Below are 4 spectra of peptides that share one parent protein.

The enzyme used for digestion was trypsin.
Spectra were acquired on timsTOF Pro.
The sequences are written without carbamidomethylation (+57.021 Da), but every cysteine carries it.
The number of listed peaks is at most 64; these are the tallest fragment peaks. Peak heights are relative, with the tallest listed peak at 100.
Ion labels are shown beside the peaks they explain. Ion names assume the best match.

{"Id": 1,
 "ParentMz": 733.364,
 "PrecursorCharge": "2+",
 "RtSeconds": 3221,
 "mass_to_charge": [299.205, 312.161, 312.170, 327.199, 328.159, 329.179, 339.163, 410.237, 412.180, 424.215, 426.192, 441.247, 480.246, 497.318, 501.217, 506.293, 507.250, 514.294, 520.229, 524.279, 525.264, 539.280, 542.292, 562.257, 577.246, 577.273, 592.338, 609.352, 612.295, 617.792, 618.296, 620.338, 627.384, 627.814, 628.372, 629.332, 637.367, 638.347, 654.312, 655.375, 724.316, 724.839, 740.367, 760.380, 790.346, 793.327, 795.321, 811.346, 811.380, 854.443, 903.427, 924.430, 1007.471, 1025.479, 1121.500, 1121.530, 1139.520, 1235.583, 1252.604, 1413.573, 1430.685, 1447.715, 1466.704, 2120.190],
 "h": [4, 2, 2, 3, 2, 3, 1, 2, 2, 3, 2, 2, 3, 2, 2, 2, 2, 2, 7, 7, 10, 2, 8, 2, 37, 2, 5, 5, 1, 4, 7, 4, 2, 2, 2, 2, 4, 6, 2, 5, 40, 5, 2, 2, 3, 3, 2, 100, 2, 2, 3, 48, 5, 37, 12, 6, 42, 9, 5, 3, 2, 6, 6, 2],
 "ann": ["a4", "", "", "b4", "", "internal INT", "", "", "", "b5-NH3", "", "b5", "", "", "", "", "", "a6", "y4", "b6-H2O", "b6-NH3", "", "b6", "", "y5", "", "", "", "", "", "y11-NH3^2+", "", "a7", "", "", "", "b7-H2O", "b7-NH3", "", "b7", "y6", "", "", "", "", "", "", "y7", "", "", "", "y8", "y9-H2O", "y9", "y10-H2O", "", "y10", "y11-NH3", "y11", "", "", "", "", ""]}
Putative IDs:
#1 GGVINTLSFGGQCR: secure, 99%

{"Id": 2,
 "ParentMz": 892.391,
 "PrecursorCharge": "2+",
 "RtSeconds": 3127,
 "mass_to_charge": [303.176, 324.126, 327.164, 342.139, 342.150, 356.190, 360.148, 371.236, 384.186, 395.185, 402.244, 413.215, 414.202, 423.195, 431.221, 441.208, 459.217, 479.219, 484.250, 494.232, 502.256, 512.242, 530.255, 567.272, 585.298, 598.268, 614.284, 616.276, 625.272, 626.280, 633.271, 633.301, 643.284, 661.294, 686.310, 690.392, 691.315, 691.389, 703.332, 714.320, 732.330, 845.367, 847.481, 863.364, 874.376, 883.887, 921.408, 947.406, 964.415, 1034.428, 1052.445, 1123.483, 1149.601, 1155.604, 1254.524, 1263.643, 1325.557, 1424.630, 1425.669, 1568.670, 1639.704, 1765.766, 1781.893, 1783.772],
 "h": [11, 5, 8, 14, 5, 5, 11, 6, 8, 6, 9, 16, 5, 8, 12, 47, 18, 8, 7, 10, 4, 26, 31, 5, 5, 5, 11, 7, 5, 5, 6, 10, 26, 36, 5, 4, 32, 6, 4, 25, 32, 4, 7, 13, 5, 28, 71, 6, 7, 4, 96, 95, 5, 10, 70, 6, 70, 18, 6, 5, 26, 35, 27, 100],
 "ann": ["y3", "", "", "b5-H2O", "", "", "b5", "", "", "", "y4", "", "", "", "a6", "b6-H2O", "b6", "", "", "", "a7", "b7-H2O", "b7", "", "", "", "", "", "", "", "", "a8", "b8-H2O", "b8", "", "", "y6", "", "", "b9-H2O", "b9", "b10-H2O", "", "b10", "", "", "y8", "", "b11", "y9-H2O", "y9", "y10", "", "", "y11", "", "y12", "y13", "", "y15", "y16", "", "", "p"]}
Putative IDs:
#1 SGAGSVAMAMTECEVGAR: secure, 99%

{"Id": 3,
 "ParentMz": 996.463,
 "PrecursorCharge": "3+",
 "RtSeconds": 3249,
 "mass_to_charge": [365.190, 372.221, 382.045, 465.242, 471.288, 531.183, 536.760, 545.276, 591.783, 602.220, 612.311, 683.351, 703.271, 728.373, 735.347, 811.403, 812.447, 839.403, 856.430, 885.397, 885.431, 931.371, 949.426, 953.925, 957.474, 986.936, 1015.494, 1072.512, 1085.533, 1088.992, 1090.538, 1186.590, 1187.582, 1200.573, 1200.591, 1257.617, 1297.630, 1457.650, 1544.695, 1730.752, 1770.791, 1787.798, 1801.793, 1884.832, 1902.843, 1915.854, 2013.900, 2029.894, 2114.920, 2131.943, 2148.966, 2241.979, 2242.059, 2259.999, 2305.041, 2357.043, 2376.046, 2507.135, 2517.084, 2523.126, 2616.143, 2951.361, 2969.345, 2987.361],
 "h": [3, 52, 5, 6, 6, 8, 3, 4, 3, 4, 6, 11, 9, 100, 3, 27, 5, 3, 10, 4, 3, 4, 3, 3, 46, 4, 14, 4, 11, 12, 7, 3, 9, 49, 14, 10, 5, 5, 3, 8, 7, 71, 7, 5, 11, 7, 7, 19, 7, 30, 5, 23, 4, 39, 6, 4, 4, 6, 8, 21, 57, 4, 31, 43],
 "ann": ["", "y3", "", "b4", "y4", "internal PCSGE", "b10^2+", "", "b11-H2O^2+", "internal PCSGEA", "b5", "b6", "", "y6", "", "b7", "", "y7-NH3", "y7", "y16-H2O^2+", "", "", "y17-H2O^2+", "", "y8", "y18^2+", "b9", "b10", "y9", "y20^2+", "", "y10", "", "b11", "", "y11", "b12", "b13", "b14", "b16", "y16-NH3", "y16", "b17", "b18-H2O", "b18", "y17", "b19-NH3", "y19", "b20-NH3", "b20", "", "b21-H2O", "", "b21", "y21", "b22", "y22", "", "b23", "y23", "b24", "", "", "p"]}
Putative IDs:
#1 HVEVFAQFGGQPCSGEATQTQPCVPQK: secure, 99%

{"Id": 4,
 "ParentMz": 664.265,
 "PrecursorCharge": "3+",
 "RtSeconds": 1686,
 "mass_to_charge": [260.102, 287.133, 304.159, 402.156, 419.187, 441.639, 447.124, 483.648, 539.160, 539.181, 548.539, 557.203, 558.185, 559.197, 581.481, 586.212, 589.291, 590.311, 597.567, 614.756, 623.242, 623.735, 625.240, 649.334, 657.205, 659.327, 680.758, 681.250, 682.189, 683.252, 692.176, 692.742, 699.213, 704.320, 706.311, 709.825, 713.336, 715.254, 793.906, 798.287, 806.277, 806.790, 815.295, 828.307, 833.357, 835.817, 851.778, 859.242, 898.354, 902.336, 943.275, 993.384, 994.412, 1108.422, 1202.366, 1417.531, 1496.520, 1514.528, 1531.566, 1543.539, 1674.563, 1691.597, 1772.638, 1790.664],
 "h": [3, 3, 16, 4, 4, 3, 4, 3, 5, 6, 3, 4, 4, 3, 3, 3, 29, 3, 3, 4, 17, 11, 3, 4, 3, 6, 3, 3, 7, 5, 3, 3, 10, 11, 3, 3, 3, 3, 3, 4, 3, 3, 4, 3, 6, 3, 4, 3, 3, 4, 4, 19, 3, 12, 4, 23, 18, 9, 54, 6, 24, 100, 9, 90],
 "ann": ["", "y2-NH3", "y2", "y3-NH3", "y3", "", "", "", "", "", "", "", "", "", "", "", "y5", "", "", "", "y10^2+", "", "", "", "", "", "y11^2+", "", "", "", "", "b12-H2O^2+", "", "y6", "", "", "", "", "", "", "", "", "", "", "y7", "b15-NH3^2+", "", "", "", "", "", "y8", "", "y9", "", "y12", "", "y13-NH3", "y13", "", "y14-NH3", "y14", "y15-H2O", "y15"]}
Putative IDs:
#1 SLVCNGDHDCEDGLDER: secure, 99%

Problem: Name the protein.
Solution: Complement component C7 (c7b, A0A8D0AH51, Sander lucioperca).

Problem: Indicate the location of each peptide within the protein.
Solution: HVEVFAQFGGQPCSGEATQTQPCVPQK (55-81), SLVCNGDHDCEDGLDER (104-120), GGVINTLSFGGQCR (156-169), SGAGSVAMAMTECEVGAR (797-814).

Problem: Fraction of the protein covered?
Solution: 76 of 831 residues (9%).